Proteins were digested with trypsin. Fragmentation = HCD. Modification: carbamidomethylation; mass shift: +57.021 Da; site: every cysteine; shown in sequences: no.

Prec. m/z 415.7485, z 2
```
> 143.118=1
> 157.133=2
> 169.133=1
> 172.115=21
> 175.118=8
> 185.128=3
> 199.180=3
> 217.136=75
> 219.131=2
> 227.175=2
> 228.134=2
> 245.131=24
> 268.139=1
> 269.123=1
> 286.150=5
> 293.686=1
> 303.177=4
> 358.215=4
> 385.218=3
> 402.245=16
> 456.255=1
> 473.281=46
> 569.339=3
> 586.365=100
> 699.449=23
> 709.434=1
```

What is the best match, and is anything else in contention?
MLLAVQR - confident

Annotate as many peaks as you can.
y1 +R (175.118), y2 +Q (303.177), y3 +V (402.245), y4 +A (473.281), y5 +L (586.365), y5^2+ (293.686), y6 +L (699.449), b2 +ML (245.131), b3 +L (358.215), y2-17 (286.150), y3-17 (385.218), y4-17 (456.255), y5-17 (569.339), a2 (217.136), int. LA-28 (157.133), int. LA (185.128), int. LL-28 (199.180), int. LL (227.175), int. VQ (228.134)

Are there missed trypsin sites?
Missed sites: 0.

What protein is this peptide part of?
Nuclear factor NF-kappa-B p105 subunit (NFKB1, P19838), residues 527 to 533.

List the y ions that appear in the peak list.
y1, y2, y3, y4, y5 and y6.